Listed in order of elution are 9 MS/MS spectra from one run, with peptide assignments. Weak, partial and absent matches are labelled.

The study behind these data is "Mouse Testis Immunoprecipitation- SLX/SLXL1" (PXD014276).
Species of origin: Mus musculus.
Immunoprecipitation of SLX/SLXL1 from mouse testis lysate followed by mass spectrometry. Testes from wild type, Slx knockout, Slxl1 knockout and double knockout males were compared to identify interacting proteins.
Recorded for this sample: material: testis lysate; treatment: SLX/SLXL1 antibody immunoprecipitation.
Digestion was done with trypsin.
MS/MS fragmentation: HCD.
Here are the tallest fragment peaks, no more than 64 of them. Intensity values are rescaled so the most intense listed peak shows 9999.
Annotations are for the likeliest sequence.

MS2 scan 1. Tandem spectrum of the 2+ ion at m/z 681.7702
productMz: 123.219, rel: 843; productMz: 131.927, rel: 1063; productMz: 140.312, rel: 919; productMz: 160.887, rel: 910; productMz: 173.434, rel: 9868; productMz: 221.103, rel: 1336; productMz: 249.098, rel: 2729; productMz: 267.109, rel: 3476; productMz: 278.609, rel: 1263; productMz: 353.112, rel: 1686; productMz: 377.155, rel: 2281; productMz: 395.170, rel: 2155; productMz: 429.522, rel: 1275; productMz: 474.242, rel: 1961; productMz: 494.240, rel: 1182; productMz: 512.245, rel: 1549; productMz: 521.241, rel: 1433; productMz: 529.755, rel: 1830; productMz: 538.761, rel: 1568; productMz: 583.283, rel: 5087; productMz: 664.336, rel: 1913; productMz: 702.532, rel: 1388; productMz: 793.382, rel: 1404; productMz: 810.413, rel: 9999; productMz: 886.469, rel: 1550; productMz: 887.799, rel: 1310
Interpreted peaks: nothing assigned
Proposed sequence: not identified

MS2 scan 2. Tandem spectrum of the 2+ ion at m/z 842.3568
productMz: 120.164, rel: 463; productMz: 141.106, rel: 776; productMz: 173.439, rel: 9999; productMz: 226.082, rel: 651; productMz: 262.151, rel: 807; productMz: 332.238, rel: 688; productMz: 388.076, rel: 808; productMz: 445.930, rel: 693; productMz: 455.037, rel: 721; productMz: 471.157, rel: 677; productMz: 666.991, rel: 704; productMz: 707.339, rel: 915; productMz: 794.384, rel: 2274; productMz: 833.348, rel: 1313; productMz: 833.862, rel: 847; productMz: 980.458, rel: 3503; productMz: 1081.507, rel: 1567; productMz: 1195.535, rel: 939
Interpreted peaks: y9 980.458, y7 794.384, y10 1081.507, prec-H2O^2 833.348, y11 1195.535, y6 707.339, y2 262.151, b4-H2O 471.157, b2-H2O 226.082
Proposed sequence: QDMNNTGESC[Carbamidomethyl]ATISR, 0.90
Order taken from the database: Q1-N4, G7-E8, C10-I13, S14-R15

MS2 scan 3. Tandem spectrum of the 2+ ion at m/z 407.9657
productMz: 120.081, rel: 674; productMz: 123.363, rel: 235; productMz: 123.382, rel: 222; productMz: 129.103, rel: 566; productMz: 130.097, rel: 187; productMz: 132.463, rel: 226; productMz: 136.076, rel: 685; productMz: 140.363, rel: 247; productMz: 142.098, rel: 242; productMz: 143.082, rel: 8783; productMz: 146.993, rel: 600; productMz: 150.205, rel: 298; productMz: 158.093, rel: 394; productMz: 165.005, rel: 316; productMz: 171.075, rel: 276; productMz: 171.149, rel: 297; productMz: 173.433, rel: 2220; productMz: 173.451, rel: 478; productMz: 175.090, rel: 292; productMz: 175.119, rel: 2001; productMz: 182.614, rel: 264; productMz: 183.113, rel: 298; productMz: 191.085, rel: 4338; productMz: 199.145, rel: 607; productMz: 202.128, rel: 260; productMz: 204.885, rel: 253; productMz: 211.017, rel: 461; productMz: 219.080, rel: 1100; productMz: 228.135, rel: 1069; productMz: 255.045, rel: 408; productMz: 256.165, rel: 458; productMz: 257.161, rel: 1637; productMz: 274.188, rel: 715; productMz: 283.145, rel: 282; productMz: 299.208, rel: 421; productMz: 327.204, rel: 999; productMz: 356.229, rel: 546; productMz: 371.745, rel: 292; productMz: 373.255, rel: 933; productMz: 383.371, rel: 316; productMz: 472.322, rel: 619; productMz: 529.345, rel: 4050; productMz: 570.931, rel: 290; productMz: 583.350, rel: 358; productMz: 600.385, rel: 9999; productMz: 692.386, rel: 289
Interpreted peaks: nothing assigned
Proposed sequence: unidentified

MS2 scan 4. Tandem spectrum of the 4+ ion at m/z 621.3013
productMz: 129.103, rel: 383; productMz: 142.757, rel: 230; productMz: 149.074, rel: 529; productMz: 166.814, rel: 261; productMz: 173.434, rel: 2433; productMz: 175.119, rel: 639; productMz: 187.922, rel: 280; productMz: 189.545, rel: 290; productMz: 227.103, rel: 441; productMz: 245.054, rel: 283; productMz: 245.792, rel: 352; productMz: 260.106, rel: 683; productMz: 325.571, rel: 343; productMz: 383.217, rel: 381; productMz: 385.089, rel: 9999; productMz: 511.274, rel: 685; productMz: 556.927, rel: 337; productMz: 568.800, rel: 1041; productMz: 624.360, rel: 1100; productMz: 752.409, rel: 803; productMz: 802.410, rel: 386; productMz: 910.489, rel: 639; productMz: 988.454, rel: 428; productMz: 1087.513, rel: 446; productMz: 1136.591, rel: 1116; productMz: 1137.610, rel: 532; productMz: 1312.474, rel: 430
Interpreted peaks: y10 1136.591, y5 624.360, y10^2 568.800, y6 752.409, y4 511.274, b2 260.106, y1 175.119, y8 910.489, y3 383.217
Proposed sequence: MQAGEIGEMKDGVPEGTQLQAHR, 0.90
Order taken from the database: M1-Q2, A3-V13, P14-E15, G16-T17, A21-H22

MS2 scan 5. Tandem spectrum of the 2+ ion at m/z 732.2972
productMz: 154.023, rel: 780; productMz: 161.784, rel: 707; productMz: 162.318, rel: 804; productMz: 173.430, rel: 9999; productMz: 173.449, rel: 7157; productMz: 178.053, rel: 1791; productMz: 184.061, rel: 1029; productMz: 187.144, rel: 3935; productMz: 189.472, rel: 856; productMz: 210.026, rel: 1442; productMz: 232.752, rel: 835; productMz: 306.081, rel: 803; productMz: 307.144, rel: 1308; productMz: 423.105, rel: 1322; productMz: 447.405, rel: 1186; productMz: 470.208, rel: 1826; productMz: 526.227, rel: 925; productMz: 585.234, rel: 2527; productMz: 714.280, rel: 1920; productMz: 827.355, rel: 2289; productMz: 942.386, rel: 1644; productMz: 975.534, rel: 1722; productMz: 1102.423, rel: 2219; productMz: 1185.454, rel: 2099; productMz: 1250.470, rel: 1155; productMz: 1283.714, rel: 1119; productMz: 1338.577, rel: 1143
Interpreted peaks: a2 187.144, y4 585.234, y6 827.355, y8 1102.423, y9-CH4SO 1185.454, y5 714.280, y3 470.208, y7 942.386, y2 307.144
Proposed sequence: TLM[Oxidation]C[Carbamidomethyl]DIEDYC[Carbamidomethyl]K, 0.99
Order taken from the database: T1-M3, C10-K11

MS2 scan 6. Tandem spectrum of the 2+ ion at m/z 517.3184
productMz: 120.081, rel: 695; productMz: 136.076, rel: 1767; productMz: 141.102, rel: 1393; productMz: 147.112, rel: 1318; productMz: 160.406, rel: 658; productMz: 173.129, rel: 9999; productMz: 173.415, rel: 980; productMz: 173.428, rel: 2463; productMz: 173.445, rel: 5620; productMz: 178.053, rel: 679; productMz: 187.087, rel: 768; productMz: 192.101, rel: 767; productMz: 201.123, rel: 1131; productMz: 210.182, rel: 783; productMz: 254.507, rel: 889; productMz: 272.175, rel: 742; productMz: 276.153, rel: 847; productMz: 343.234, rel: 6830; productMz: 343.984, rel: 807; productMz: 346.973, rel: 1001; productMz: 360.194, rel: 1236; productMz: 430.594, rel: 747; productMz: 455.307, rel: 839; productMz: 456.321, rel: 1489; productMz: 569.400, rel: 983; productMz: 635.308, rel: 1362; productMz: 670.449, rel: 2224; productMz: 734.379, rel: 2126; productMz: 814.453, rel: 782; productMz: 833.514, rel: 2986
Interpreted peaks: a2 173.129, y3 343.234, y7 833.514, Y immonium 136.076, y4 456.321, y1 147.112, b2 201.123
Proposed sequence: LSLTYLPVK, 0.65

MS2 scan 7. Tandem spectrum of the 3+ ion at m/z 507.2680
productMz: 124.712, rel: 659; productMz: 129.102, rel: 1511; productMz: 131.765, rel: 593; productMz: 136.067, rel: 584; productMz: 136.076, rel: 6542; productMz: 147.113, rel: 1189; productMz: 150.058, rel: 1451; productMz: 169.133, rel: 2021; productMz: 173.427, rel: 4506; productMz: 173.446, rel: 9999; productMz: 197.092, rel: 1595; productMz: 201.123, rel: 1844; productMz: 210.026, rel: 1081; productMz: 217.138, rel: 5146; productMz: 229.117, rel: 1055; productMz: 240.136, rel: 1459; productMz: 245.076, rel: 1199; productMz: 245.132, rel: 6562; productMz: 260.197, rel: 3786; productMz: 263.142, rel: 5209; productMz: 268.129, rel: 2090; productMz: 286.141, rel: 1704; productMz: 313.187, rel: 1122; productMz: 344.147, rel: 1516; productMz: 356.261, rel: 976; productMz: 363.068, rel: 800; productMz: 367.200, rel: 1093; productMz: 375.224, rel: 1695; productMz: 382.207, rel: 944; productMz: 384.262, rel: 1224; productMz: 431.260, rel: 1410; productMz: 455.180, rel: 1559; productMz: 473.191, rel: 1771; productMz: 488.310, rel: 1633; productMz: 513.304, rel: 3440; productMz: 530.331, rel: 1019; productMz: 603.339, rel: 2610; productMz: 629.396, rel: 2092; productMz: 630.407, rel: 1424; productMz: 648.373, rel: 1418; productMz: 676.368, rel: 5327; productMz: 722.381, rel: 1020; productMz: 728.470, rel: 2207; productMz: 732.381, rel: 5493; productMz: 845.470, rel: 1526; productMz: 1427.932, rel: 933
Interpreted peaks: nothing assigned
Proposed sequence: none found
A peptide near this m/z would explain some peaks: KAALEYLEDIDLK, 3+, precursor 507.61. Ions: y1 147.113, y2 260.197, y3 375.224, b4 384.262, y4 488.310, b5 513.304, y5 603.339, b6 676.368, y6 732.381

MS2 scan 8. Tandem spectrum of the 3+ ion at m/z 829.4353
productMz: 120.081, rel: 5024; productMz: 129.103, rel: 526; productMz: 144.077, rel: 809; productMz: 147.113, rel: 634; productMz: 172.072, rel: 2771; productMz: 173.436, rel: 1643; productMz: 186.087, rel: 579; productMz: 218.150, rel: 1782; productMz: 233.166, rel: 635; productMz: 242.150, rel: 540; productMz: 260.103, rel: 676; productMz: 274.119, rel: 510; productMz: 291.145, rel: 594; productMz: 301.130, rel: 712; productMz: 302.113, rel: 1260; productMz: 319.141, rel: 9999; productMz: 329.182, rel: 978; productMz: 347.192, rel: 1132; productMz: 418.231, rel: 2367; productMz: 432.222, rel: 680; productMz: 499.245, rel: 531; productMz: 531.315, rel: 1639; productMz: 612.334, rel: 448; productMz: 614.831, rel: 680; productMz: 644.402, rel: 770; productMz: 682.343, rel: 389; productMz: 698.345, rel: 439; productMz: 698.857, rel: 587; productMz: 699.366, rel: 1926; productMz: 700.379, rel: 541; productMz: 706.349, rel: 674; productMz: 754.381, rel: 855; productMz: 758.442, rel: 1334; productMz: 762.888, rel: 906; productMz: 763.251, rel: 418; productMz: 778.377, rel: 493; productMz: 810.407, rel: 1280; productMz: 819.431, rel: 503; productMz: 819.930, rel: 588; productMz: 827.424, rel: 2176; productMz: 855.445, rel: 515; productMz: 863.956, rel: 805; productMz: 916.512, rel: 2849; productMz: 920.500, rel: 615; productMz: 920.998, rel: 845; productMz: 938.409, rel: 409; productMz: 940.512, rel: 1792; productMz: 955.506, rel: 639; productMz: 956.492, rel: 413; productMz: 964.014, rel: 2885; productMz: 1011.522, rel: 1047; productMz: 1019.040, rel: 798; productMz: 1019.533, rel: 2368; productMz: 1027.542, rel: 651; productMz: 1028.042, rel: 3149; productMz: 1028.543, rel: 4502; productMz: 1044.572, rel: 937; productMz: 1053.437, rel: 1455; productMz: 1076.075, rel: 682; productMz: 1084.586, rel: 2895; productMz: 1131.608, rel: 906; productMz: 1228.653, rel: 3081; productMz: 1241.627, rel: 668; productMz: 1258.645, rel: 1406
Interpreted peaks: F immonium 120.081, y9 1028.543, y11 1228.653, b8-H2O^2 418.231, y2 218.150, b11 1258.645, y9-NH3 1011.522, b7 754.381, y11^2 614.831, b11-NH3 1241.627, y1 147.113, y1-H2O 129.103
Proposed sequence: AHVFDLAVNKYEAIC[Carbamidomethyl]NQPVVAK, 0.60

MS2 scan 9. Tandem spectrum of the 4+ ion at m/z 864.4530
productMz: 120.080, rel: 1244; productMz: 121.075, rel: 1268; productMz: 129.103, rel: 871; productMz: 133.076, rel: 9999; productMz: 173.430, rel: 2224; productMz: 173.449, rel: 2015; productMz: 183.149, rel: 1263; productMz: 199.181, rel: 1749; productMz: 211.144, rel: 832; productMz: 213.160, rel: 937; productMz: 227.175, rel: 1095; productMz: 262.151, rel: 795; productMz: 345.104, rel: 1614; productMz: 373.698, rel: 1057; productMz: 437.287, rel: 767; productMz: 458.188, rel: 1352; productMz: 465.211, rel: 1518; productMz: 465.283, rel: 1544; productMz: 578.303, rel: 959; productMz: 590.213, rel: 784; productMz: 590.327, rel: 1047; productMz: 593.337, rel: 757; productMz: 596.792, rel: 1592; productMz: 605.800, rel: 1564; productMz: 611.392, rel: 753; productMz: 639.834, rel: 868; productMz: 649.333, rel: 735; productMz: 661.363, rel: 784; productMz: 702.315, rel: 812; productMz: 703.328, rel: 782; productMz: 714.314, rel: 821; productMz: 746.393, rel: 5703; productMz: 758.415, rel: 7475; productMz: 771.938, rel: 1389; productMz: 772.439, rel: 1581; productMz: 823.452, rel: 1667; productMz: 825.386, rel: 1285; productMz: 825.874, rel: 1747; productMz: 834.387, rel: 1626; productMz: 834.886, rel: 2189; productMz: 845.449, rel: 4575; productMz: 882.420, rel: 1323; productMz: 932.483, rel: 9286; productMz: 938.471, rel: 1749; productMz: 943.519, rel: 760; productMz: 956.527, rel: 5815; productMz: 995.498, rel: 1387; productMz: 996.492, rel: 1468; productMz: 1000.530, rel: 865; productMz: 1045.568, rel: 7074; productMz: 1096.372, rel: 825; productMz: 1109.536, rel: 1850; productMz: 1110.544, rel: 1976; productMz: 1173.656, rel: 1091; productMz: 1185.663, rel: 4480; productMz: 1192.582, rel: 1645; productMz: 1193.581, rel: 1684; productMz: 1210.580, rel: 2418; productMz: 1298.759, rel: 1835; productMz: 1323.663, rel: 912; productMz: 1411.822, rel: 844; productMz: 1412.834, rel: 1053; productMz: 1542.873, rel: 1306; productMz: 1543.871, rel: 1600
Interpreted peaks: nothing assigned
Proposed sequence: unknown